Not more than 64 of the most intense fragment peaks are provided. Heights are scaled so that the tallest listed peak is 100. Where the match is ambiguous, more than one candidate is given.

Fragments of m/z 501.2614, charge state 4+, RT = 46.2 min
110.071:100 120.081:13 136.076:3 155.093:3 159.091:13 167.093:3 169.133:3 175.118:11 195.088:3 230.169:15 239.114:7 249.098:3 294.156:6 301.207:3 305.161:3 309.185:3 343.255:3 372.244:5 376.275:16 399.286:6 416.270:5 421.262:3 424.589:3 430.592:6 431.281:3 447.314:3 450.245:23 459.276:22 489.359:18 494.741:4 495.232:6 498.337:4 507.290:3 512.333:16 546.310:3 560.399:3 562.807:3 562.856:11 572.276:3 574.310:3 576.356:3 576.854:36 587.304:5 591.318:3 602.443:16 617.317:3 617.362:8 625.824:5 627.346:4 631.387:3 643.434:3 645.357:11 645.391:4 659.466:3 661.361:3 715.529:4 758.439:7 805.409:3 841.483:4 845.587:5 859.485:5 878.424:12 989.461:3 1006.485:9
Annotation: y1 = 175.118; y4 = 450.245; y5 = 587.304; y5++ = 294.156; y8 = 878.424; y9 = 1006.485; y10++ = 572.276; b1 = 301.207; b2 = 372.244; b3 = 459.276; b4 = 645.357; b5 = 758.439; b6 = 859.485; b8++ = 562.807; b9++ = 591.318; b13++ = 805.409; y2-NH3 = 305.161; y9-NH3 = 989.461; y9-H2O++ = 494.741; y9-NH3++ = 495.232; b4-H2O = 627.346; b6-H2O = 841.483; b10-H2O++ = 625.824; a3 = 431.281; a4 = 617.362; int(HG-CO) = 167.093; int(HG) = 195.088; int(TH) = 239.114; H immonium = 110.071; F immonium = 120.081; W immonium = 159.091; intact tag = 230.169
Top candidate: (tmt)-AASWLTHQGSFHGAFR (near certain)
Chemical formula: C89[13C]4H133N26[15N]O23
Backbone bonds with an ion: 13 of 15
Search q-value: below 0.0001
From protein: Complement C4-B (C4b, P01029)

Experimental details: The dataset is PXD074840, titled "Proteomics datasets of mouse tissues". The material is from Mus musculus. Recorded for this sample: strain: C57BL/6N; sex: male and female mixed in TMT set. Digestion protease: trypsin. Instrument used: Orbitrap Exploris 240. Fragmentation used: HCD.